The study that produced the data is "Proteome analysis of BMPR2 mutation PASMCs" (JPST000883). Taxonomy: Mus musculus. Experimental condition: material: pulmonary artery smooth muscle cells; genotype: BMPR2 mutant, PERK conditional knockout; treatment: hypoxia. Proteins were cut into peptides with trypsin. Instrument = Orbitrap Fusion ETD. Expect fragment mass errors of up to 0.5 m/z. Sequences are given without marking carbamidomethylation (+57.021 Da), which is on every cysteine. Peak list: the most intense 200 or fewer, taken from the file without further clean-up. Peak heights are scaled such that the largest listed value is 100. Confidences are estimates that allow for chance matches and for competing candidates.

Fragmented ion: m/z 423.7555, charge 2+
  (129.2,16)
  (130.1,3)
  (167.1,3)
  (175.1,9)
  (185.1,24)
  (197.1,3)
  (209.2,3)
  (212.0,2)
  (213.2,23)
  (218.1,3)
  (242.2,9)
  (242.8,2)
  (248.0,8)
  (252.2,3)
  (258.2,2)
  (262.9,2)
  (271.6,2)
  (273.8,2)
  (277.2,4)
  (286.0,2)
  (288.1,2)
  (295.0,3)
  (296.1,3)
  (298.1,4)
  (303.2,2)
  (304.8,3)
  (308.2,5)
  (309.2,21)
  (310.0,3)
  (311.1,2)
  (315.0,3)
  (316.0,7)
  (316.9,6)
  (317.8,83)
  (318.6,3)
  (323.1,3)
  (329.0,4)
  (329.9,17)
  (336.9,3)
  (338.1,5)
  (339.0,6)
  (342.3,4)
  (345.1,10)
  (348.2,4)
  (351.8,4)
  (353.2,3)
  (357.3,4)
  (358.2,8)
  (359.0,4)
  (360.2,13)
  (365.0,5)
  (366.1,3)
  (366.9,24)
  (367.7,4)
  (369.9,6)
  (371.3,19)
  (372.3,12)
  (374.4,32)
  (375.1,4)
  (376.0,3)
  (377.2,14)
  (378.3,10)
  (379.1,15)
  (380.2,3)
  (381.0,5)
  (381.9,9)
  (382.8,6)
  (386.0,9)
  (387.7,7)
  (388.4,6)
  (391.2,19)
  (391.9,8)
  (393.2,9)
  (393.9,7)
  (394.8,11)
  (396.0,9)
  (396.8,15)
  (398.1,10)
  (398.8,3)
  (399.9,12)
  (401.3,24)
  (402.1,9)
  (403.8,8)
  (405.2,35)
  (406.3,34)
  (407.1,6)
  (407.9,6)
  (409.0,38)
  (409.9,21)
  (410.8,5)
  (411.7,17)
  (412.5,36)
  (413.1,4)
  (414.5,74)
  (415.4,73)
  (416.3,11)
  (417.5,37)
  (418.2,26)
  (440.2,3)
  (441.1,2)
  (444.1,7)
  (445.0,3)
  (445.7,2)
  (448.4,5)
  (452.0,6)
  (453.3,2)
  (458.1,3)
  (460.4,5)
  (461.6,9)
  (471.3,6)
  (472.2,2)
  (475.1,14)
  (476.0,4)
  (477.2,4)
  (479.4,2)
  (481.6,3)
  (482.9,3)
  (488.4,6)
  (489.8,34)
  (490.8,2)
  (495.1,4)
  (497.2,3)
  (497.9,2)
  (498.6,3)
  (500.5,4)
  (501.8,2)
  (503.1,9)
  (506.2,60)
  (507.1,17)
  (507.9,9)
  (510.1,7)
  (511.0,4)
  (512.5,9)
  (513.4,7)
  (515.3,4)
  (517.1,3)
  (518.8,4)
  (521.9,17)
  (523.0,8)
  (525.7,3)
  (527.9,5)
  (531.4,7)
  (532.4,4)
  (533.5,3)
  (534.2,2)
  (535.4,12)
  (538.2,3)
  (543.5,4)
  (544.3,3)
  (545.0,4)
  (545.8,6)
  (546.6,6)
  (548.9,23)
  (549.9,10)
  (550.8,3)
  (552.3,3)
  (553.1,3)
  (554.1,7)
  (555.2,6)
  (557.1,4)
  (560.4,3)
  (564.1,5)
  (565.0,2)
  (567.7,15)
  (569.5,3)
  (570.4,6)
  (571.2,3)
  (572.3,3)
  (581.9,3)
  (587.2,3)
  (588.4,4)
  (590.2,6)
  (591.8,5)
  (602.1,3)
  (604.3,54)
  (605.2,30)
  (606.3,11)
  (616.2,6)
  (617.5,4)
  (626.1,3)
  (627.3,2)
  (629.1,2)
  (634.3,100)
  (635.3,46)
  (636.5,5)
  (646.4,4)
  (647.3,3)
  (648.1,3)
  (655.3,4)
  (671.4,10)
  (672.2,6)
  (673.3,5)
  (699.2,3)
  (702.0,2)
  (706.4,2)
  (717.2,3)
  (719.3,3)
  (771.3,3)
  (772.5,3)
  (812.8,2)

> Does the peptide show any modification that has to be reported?
No, nothing to report.

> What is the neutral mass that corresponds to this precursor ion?
Applying (m/z − 1.00728) × 2 yields 845.496 Da.

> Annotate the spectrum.
- 175.1: y1 +R
- 377.2: y3 +TT
- 506.2: y4 +E
- 634.3: y5 +K
- 317.8: y5 2+
- 374.4: y6 2+ +I
- 213.2: b2 +VI
- 360.2: y3-NH3
- 185.1: a2
- 414.5: parent-H2O 2+
- 507.1: y4 isotope
- 635.3: y5 isotope

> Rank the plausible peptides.
VIKETTR [probable, 95%]

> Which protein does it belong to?
Mitochondrial carrier homolog 2 (Mtch2, Q791V5), residues 120 to 126.

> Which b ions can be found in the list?
b2.